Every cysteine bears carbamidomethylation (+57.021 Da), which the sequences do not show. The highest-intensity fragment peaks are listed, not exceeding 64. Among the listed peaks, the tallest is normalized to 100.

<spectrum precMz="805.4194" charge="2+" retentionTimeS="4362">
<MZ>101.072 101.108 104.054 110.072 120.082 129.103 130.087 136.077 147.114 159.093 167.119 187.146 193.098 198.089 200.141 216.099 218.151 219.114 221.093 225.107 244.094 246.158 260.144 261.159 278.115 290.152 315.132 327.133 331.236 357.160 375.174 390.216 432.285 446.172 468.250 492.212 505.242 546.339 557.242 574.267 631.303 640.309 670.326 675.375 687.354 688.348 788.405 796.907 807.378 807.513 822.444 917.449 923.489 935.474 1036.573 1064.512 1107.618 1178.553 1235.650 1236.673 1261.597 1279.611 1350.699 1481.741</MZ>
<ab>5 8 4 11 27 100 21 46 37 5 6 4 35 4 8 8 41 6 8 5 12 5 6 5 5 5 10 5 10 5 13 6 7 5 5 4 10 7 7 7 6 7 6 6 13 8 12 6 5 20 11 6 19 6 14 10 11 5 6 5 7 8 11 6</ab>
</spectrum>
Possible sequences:
1. KMDQALTFENTIAK, very high
PTMs: none | Theoretical neutral mass: 1608.8181 Da | Precursor mass error: +3.8 ppm | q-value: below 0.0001 | Observed mass: 1608.824 Da
Ion assignments:
  101.07 Q immonium
  101.11 a1
  104.05 M immonium
  120.08 F immonium
  129.10 y1-H2O
  130.09 y1-NH3
  147.11 y1
  198.09 int NT-H2O
  200.14 y2-H2O
  216.10 int NT
  218.15 y2
  244.09 int DQ
  260.14 b2
  315.13 int DQA
  331.24 y3
  357.16 b3-H2O
  375.17 b3
  432.29 y4
  446.17 int MDQA
  492.21 int TFEN
  546.34 y5
  557.24 b5-NH3
  574.27 b5
  631.30 b11-H2O(2+)
  640.31 b11(2+)
  670.33 b6-NH3
  675.38 y6
  687.35 b6
  688.35 b12-NH3(2+)
  788.41 b7
  796.91 prec-NH3(2+)
  822.44 y7
  917.45 b8-H2O
  923.49 y8
  935.47 b8
  1036.57 y9
  1064.51 b9
  1107.62 y10
  1178.55 b10
  1235.65 y11
  1261.60 b11-H2O
  1279.61 b11
  1350.70 y12
  1481.74 y13

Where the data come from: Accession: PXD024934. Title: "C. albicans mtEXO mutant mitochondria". The sample was obtained from Candida albicans. Sample conditions: material: isolated mitochondria; extract: FASP trypsin digest. Proteolysis was carried out with trypsin. Acquisition details: instrument LTQ Orbitrap Elite, fragmentation HCD.